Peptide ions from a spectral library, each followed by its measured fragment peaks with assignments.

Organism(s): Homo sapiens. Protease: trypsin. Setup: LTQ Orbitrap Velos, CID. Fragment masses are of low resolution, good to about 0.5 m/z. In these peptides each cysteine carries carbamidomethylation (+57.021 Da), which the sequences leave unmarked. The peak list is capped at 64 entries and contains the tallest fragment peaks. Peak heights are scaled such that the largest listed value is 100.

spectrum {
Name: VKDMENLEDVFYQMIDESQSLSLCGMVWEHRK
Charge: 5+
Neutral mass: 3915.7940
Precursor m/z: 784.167
#m/z, intensidade, atribuição
537.9, 11, b9^2
573.4, 9, 
587.5, 13, b10^2
601.0, 9, 
601.9, 17, y9^2
603.2, 11, b5
638.6, 8, 
658.2, 8, 
659.0, 13, 
661.0, 10, b11^2
693.1, 9, 
702.0, 100, y11^2
703.0, 10, 
713.9, 7, 
718.1, 7, 
720.1, 13, 
725.9, 16, y18^3
742.7, 6, 
758.5, 47, y12^2
792.9, 8, 
795.0, 7, 
796.0, 8, 
798.0, 12, 
801.0, 15, 
802.0, 63, y13^2
803.0, 20, 
806.4, 36, b13^2
807.5, 8, 
812.7, 7, 
830.5, 7, b7
831.5, 7, 
856.8, 8, 
860.7, 13, 
863.6, 7, 
866.2, 32, y14^2
867.0, 40, 
872.2, 24, b14^2
900.7, 7, 
909.7, 28, 
915.7, 77, y22^3
916.6, 14, 
928.8, 8, 
949.5, 6, 
965.3, 7, 
974.2, 14, y16^2
986.8, 44, y24^3
987.6, 13, 
1022.7, 10, 
1024.0, 6, 
1030.0, 13, y25^3
1031.7, 53, y17^2
1032.5, 14, 
1042.9, 6, 
1050.8, 12, b17^2
1074.4, 8, b9
1088.3, 16, y18^2
1089.2, 7, 
1153.7, 13, y19^2
1158.2, 8, b19^2
1173.6, 13, b10
1174.6, 10, b10 M+1
1192.9, 12, 
1193.9, 6, 
1218.0, 6, 
}
Confidence: 0.99